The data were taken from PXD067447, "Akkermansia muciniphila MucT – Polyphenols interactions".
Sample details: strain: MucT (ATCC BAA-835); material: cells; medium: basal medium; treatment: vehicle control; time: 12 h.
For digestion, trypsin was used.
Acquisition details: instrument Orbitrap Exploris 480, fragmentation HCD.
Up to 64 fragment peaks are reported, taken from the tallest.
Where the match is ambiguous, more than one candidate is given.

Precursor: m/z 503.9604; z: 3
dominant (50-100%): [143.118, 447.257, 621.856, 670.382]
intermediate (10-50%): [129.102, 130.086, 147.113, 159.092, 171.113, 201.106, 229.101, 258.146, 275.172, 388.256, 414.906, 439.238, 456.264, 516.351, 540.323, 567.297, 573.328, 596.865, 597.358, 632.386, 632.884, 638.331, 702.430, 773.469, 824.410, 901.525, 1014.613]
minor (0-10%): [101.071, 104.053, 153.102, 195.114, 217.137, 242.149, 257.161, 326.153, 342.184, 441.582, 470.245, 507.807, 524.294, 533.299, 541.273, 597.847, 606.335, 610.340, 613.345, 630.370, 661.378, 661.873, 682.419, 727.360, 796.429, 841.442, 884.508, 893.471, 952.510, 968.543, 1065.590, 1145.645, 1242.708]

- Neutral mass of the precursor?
  The neutral mass is 1508.859 Da, from (m/z − 1.00728) × 3.

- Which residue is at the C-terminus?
  Lysine (K)

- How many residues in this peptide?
  It has 13 residues.

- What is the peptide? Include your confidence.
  {"GLPPMLQAWKLQK": "99%"}

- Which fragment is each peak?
  143.118 [a2+], 447.257 [y11+++], 621.856 [y10++], 670.382 [y11++], 129.102 [y1-H2O+], 147.113 [y1+], 773.469 [y6+], 414.906 [y10+++], 171.113 [b2+], 229.101 [int. PM], 1014.613 [y8+], 388.256 [y3+], 201.106 [int. PM-CO], 516.351 [y4+], 439.238 [int. LPPM], 638.331 [int. PPMLQA], 567.297 [int. PPMLQ], 702.430 [y5+], 159.092 [immonium W], 130.086 [y1-NH3+], 901.525 [y7+], 573.328 [y9++], 275.172 [y2+], 258.146 [y2-NH3+], 661.873 [y11-NH3++], 342.184 [int. PML], 507.807 [y8++], 153.102 [b2-H2O+], 257.161 [y2-H2O+], 242.149 [int. LQ], 1145.645 [y9+], 613.345 [y10-NH3++], 326.153 [int. PPM], 470.245 [int. PMLQ], 101.071 [immonium Q], 104.053 [immonium M], 884.508 [y7-NH3+], 195.114 [int. PP], 1242.708 [y10+], 727.360 [int. PMLQAW]